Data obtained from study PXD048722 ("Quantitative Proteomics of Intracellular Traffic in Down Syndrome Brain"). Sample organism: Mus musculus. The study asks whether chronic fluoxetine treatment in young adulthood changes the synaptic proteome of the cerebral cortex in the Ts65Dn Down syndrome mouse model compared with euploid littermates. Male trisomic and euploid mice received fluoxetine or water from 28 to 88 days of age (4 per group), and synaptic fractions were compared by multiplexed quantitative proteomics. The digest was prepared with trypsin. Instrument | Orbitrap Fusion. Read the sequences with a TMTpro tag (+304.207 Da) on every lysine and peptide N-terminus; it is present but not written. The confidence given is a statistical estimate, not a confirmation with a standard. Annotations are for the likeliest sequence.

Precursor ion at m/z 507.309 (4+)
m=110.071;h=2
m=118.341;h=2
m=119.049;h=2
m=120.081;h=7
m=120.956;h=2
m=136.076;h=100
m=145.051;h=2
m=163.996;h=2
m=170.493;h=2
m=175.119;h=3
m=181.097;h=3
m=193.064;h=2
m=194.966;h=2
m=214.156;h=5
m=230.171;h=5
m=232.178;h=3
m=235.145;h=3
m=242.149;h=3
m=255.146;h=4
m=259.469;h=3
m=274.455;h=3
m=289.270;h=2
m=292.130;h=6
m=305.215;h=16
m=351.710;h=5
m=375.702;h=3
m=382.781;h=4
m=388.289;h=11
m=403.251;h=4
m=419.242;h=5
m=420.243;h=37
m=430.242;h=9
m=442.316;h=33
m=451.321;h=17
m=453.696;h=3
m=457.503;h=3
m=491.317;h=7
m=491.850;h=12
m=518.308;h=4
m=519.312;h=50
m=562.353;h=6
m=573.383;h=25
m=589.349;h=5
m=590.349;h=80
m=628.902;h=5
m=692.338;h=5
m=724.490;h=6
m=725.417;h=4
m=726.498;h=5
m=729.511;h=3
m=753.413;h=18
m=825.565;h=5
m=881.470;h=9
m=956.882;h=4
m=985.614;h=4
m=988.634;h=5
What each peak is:
| m/z | ion |
|---|---|
| 451.32 | y1 +K |
| 442.32 | y2²⁺ +K |
| 491.85 | y3²⁺ +V |
| 573.38 | y4²⁺ +Y |
| 420.24 | b1 +D |
| 519.31 | b2 +V |
| 590.35 | b3 +A |
| 753.41 | b4 +Y |
| 881.47 | b5 +Q |
| 628.90 | y5-NH3²⁺ |
| 491.32 | a2 |
| 562.35 | a3 |
| 725.42 | a4 |
| 292.13 | internal-YQ |
| 136.08 | imm(Y) |
| 305.22 | whole tag |
Rank 1: DVAYQYVKK
Match confidence: very high, 99%
Elemental formula: C76[13C]21H155N15[15N]6O24
Calculated mass: 2025.2080 Da
Intensity explained: 73%
Cleavages seen: 8 of 8
Protein match: Single-stranded DNA-binding protein, mitochondrial (Ssbp1, Q9CYR0)
Location: 96-104
Organism: Mus musculus
Measured neutral mass: 2025.207 Da